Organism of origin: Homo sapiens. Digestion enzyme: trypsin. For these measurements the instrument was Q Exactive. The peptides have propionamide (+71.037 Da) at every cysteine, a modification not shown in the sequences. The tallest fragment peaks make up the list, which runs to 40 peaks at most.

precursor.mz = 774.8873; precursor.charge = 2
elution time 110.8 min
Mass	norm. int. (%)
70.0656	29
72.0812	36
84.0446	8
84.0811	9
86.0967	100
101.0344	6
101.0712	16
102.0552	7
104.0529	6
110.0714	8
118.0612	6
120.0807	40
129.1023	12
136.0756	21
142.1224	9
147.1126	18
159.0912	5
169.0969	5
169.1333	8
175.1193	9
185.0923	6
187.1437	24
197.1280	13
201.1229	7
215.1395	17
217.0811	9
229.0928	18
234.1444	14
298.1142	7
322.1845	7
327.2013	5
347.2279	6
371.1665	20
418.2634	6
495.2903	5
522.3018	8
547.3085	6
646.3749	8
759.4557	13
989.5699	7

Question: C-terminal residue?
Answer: Arginine (R)

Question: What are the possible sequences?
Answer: (carb)-GQSEDPGSLLSLFR, probability 0.90

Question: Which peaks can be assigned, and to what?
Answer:
175.1193  y1
322.1845  y2
522.3018  y4
418.2634  y7^2
989.5699  y9
495.2903  y9^2
101.0344  b1
229.0928  b2
298.1142  b3-H2O
201.1229  int SL
217.0811  int SE
70.0656  imm P
84.0446  imm E-H2O
86.0967  imm L/I
101.0712  imm Q
102.0552  imm E
120.0807  imm F

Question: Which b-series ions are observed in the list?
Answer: b1 and b2.

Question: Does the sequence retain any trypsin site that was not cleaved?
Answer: None present.

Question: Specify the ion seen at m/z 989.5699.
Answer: The ion y9 gives the peak at m/z 989.5699; it corresponds to the last 9 residues (PGSLLSLFR), charge 1+.

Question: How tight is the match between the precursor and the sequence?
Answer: The mass error is +1.3 ppm, as the calculated m/z is 774.8863.